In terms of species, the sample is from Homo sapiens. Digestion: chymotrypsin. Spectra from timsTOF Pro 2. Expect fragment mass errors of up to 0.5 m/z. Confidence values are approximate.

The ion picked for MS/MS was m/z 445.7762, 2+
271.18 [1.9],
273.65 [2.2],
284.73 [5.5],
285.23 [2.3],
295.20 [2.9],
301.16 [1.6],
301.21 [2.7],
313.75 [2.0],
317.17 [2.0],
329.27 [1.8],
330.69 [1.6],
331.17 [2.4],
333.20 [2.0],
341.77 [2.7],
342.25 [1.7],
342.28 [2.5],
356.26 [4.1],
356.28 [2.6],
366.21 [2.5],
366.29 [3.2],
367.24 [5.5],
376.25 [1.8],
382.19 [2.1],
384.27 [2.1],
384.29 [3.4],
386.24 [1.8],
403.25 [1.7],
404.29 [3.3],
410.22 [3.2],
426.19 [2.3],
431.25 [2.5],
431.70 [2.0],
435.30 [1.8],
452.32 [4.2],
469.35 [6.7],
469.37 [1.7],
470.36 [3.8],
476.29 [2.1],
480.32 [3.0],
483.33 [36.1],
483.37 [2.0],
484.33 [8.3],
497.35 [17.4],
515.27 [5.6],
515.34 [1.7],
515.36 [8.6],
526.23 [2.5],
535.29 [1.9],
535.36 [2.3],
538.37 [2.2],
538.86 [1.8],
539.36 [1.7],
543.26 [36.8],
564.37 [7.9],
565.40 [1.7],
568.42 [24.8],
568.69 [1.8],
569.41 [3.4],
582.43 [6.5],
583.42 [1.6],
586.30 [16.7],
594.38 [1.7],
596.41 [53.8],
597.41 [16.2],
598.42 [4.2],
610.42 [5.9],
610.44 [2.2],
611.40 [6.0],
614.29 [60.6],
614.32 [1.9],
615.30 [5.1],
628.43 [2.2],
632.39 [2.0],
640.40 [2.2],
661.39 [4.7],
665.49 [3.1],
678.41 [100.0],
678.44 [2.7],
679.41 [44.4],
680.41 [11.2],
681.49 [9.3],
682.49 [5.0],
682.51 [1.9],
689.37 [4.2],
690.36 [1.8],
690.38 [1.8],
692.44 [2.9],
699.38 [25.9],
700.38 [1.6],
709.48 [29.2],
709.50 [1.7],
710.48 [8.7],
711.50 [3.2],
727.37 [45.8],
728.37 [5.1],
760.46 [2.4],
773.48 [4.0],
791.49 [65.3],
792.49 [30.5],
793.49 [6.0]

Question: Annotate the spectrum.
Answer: y_2 (295.20); b_4 (483.33); y_4 (564.37); y_4 iso1 (565.40); a_5 (568.42); b_5 (596.41); b_5 iso1 (597.41); y_5-NH3 (661.39); y_5 (678.41); b_6-NH3 (692.44); b_6 (709.48); y_6 (791.49); y_6 iso1 (792.49)

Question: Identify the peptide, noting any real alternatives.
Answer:
1) VLNRIIY 0.99

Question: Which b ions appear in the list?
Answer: b4, b5 and b6.

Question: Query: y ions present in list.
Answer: y2, y4, y5 and y6.